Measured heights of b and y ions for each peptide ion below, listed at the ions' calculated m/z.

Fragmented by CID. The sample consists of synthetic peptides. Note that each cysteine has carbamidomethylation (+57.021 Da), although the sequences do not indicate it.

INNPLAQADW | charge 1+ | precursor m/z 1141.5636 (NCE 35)
- (391.161,1) [y3+]
- (439.230,2) [b4+]
- (519.220,7) [y4+]
- (552.314,9) [b5+]
- (590.257,10) [y5+]
- (623.351,34) [b6+]
- (703.341,1) [y6+]
- (751.410,71) [b7+]
- (800.394,100) [y7+]
- (822.447,77) [b8+]
- (914.437,35) [y8+]
- (937.474,100) [b9+]
- (1028.480,2) [y9+]

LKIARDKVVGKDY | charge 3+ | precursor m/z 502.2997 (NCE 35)
- (182.081,7) [y1+]
- (242.186,8) [b2+]
- (297.108,4) [y2+]
- (340.684,1) [y6++]
- (349.221,2) [b6++]
- (355.270,4) [b3+]
- (404.732,5) [y7++]
- (413.269,17) [b7++]
- (425.203,2) [y3+]
- (426.307,2) [b4+]
- (462.803,20) [b8++]
- (482.225,13) [y4+]
- (512.337,5) [b9++]
- (540.296,2) [y9++]
- (540.848,2) [b10++]
- (575.814,17) [y10++]
- (581.293,18) [y5+]
- (582.409,8) [b5+]
- (604.896,12) [b11++]
- (632.356,100) [y11++]
- (662.409,22) [b12++]
- (680.361,9) [y6+]
- (696.404,14) [y12++]
- (697.436,7) [b6+]
- (808.456,3) [y7+]
- (825.531,3) [b7+]

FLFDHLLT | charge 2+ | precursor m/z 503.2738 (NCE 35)
- (233.150,52) [y2+]
- (261.160,34) [b2+]
- (373.198,4) [y6++]
- (387.203,3) [b6++]
- (408.228,3) [b3+]
- (429.740,75) [y7++]
- (443.745,35) [b7++]
- (483.293,2) [y4+]
- (523.255,1) [b4+]
- (598.320,9) [y5+]
- (660.314,3) [b5+]
- (745.388,100) [y6+]
- (773.398,16) [b6+]
- (858.472,3) [y7+]
- (886.482,47) [b7+]

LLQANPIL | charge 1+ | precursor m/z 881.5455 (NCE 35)
- (342.239,10) [y3+]
- (355.234,7) [b3+]
- (426.271,6) [b4+]
- (456.282,15) [y4+]
- (527.319,6) [y5+]
- (540.314,100) [b5+]
- (637.367,19) [b6+]
- (655.377,16) [y6+]
- (750.451,75) [b7+]
- (768.461,3) [y7+]

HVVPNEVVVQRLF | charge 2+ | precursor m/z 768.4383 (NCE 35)
- (237.135,10) [b2+]
- (336.203,16) [b3+]
- (388.208,3) [b7++]
- (435.271,4) [y3+]
- (487.277,2) [b9++]
- (563.330,6) [y4+]
- (600.840,10) [y10++]
- (629.357,9) [b11++]
- (650.375,9) [y11++]
- (662.398,8) [y5+]
- (676.341,5) [b6+]
- (685.899,13) [b12++]
- (699.909,2) [y12++]
- (761.467,3) [y6+]
- (775.410,1) [b7+]
- (860.535,6) [y7+]
- (874.478,5) [b8+]
- (973.547,5) [b9+]
- (989.578,2) [y8+]
- (1101.605,3) [b10+]
- (1103.621,3) [y9+]
- (1200.674,100) [y10+]
- (1299.742,52) [y11+]
- (1398.810,4) [y12+]

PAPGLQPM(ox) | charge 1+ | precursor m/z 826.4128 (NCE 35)
- (263.106,3) [y2+]
- (391.165,2) [y3+]
- (436.255,3) [b5+]
- (564.314,62) [b6+]
- (658.323,100) [y6+]
- (661.367,4) [b7+]
- (729.360,2) [y7+]

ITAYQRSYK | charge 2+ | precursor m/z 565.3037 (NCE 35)
- (215.139,12) [b2+]
- (286.176,2) [b3+]
- (310.176,7) [y2+]
- (341.188,6) [y5++]
- (397.208,6) [y3+]
- (410.719,3) [b7++]
- (422.719,15) [y6++]
- (449.239,9) [b4+]
- (458.238,75) [y7++]
- (492.251,8) [b8++]
- (508.762,100) [y8++]
- (553.309,27) [y4+]
- (577.298,2) [b5+]
- (681.368,27) [y5+]
- (733.399,8) [b6+]
- (820.431,13) [b7+]
- (844.431,38) [y6+]
- (915.468,54) [y7+]
- (983.495,44) [b8+]
- (1016.516,9) [y8+]

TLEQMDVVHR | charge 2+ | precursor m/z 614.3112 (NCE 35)
- (175.119,3) [y1+]
- (215.139,19) [b2+]
- (312.178,41) [y2+]
- (313.174,3) [y5++]
- (344.182,13) [b3+]
- (378.695,2) [y6++]
- (411.246,56) [y3+]
- (442.724,8) [y7++]
- (472.240,20) [b4+]
- (507.245,100) [y8++]
- (510.315,60) [y4+]
- (527.255,7) [b9++]
- (563.787,21) [y9++]
- (603.281,14) [b5+]
- (625.342,65) [y5+]
- (718.308,24) [b6+]
- (756.382,75) [y6+]
- (817.376,16) [b7+]
- (884.441,68) [y7+]
- (916.444,10) [b8+]
- (1013.483,65) [y8+]
- (1053.503,31) [b9+]

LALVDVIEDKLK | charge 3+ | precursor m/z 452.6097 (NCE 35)
- (185.128,10) [b2+]
- (298.213,1) [b3+]
- (373.226,1) [y6++]
- (388.292,1) [y3+]
- (397.281,1) [b4+]
- (422.761,4) [y7++]
- (480.274,6) [y8++]
- (503.319,2) [y4+]
- (512.308,2) [b5+]
- (529.808,10) [y9++]
- (586.350,100) [y10++]
- (611.376,2) [b6+]
- (621.869,23) [y11++]
- (632.361,3) [y5+]
- (745.445,1) [y6+]

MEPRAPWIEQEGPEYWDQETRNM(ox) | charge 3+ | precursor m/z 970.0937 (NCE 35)
- (280.096,3) [y2+]
- (436.197,15) [y3+]
- (491.252,2) [b8++]
- (514.244,6) [b4+]
- (537.245,26) [y4+]
- (548.230,3) [y8++]
- (555.774,3) [b9++]
- (585.281,12) [b5+]
- (619.803,3) [b10++]
- (629.761,3) [y9++]
- (666.288,20) [y5+]
- (682.334,3) [b6+]
- (684.324,21) [b11++]
- (694.283,2) [y10++]
- (712.835,8) [b12++]
- (742.809,48) [y11++]
- (761.361,5) [b13++]
- (771.320,23) [y12++]
- (794.346,30) [y6+]
- (825.883,35) [b14++]
- (835.841,17) [y13++]
- (868.413,18) [b7+]
- (899.870,17) [y14++]
- (907.414,68) [b15++]
- (909.373,74) [y7+]
- (981.497,36) [b8+]
- (1000.454,58) [b16++]
- (1020.934,8) [y16++]
- (1057.967,17) [b17++]
- (1095.452,64) [y8+]
- (1110.540,29) [b9+]
- (1113.974,8) [y17++]
- (1121.997,26) [b18++]
- (1162.500,27) [y18++]
- (1186.518,41) [b19++]
- (1198.018,9) [y19++]
- (1237.042,33) [b20++]
- (1238.599,33) [b10+]
- (1258.516,33) [y9+]
- (1276.069,2) [y20++]
- (1315.092,100) [b21++]
- (1324.595,64) [y21++]
- (1367.641,35) [b11+]
- (1372.114,39) [b22++]
- (1387.558,3) [y10+]
- (1389.117,3) [y22++]
- (1424.663,26) [b12+]
- (1484.611,14) [y11+]
- (1541.633,20) [y12+]
- (1650.758,5) [b14+]
- (1670.675,3) [y13+]
- (1813.821,3) [b15+]

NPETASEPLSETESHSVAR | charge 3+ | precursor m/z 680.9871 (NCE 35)
- (212.103,2) [b2+]
- (246.156,1) [y2+]
- (328.677,1) [y6++]
- (341.146,6) [b3+]
- (432.257,4) [y4+]
- (442.193,5) [b4+]
- (443.723,3) [y8++]
- (508.244,2) [y9++]
- (513.230,3) [b5+]
- (551.760,4) [y10++]
- (569.315,3) [y5+]
- (600.262,3) [b6+]
- (608.302,1) [y11++]
- (656.347,36) [y6+]
- (721.350,18) [y13++]
- (729.305,2) [b7+]
- (764.866,78) [y14++]
- (785.390,2) [y7+]
- (800.384,54) [y15++]
- (850.908,100) [y16++]
- (886.438,3) [y8+]
- (915.429,22) [y17++]
- (1015.480,1) [y9+]
- (1102.512,2) [y10+]
- (1312.649,1) [y12+]

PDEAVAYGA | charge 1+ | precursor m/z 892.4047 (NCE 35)
- (342.130,9) [b3+]
- (413.167,14) [b4+]
- (480.245,3) [y5+]
- (512.235,22) [b5+]
- (551.282,2) [y6+]
- (583.272,40) [b6+]
- (680.325,3) [y7+]
- (746.336,100) [b7+]
- (795.352,2) [y8+]
- (803.357,48) [b8+]

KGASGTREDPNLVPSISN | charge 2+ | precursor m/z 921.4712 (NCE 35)
- (333.177,1) [y3+]
- (500.246,13) [b10++]
- (517.262,49) [y5+]
- (616.330,8) [y6+]
- (658.363,1) [b7+]
- (663.344,10) [b13++]
- (711.870,2) [b14++]
- (721.368,2) [y13++]
- (755.386,4) [b15++]
- (787.406,3) [b8+]
- (811.928,18) [b16++]
- (855.444,11) [b17++]
- (857.424,2) [y17++]
- (902.433,66) [b9+]
- (940.510,22) [y9+]
- (1113.528,1) [b11+]
- (1226.612,11) [b12+]
- (1325.681,100) [b13+]